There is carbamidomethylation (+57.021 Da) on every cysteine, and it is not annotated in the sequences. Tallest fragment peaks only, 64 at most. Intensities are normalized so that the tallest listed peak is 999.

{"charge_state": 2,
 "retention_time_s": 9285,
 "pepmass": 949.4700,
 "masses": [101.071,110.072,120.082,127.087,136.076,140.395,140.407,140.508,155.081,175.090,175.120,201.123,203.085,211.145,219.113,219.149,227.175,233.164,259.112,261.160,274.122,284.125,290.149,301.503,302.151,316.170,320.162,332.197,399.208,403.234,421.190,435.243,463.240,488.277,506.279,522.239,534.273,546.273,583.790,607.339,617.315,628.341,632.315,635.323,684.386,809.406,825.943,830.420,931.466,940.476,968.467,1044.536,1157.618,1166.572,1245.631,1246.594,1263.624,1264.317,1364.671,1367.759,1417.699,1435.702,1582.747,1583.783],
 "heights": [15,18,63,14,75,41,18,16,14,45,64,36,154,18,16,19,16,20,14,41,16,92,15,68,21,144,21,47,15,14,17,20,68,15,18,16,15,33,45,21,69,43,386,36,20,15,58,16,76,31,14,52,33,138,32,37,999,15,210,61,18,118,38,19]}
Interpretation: AMLFATPPTSTYEEALR (0.99)
Molecular formula: C85H132N20O27S | Precursor mass error: -2.0 ppm | Intensity explained: 73% | Bonds covered: 9 of 16 | Protein's organism: Gallus gallus
Explained peaks: y(1) (175.120), y(4) (488.277), y(8) (968.467), y(10) (1166.572), y(10)^2 (583.790), y(11) (1263.624), y(11)^2 (632.315), y(12) (1364.671), y(13) (1435.702), b(2) (203.085), b(3) (316.170), b(4) (463.240), b(5) (534.273), b(6) (635.323), y(11)-H2O (1245.631), y(11)-NH3 (1246.594), y(13)-H2O (1417.699), a(2) (175.090), a(4) (435.243), a(5) (506.279), prec-H2O^2 (940.476), internal FA (219.113), internal LF-CO (233.164), internal LF (261.160), internal FAT-H2O (302.151), internal FAT (320.162), internal LFA (332.197), immonium F (120.082), immonium Y (136.076)

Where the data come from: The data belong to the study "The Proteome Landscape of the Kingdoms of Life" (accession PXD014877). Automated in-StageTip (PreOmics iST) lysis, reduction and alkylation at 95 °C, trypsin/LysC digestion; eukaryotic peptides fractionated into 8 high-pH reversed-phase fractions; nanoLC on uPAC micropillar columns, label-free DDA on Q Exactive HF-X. Recorded for this sample: organism: Gallus gallus; fraction: high-pH fraction 7. Digest: trypsin. Fragmented using HCD.